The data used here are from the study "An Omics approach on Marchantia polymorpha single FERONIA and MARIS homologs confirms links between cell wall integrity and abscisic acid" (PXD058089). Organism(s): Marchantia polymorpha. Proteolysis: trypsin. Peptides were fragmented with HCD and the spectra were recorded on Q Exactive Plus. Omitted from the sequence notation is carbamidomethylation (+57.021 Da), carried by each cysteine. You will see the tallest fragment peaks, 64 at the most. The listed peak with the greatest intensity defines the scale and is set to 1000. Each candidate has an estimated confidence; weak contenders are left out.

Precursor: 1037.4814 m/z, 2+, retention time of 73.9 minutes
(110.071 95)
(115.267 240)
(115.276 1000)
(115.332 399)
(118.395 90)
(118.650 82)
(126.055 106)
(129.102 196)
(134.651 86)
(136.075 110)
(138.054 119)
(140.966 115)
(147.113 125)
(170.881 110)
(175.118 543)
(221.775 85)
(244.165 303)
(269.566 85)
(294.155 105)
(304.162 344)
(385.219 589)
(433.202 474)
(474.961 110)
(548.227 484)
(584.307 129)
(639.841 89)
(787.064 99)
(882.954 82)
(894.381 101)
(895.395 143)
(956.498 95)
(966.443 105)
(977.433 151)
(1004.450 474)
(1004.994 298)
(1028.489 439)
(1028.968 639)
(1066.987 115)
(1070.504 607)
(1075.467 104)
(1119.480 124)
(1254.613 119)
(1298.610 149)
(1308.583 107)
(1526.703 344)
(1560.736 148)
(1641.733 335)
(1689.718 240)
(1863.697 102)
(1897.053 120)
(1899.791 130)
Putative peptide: RLDAQELEDVELDDEER
Est. probability: 0.99
Mods: none | Calculated monoisotopic mass: 2072.9498 Da | Precursor error: -0.8 ppm | Intensity explained: 52% | Backbone bonds with an ion: 9 of 16
Annotated peaks:
y1+	175.118
y2+	304.162
b3+	385.219
y3+	433.202
y4+	548.227
b5+	584.307
y15-NH3++	894.381
y8+	1004.450
precursor-H2O++	1028.489
precursor-NH3++	1028.968
b9+	1070.504
y9+	1119.480
b11+	1298.610
b13+	1526.703
b14+	1641.733
y14+	1689.718